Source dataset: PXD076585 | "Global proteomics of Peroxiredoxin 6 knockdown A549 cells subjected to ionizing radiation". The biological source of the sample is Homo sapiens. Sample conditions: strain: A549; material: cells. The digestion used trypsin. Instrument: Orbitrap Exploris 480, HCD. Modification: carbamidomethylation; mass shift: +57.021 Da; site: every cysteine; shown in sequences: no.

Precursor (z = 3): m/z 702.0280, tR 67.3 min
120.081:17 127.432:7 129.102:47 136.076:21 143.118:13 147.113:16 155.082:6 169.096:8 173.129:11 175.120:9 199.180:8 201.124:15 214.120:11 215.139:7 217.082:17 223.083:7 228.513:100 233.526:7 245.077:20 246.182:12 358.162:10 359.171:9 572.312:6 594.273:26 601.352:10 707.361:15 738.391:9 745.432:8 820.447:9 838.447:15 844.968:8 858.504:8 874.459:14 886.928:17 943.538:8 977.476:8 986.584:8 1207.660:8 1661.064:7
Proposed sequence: DELASLKEQLEEKESEVK, 90%
Modified residues: none; Calculated mass: 2103.0583 Da; Explained intensity: 27%; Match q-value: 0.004; Taxon: Homo sapiens; Observed mass: 2103.062 Da; Order not fixed by the main ion series: D1-E2, S5-L6, K7-L10, E11-E16
Ion assignments: 129.102 y1-H2O, 147.113 y1, 217.082 a2, 245.077 b2, 246.182 y2, 358.162 b3, 738.391 y12++, 838.447 y14++, 977.476 y8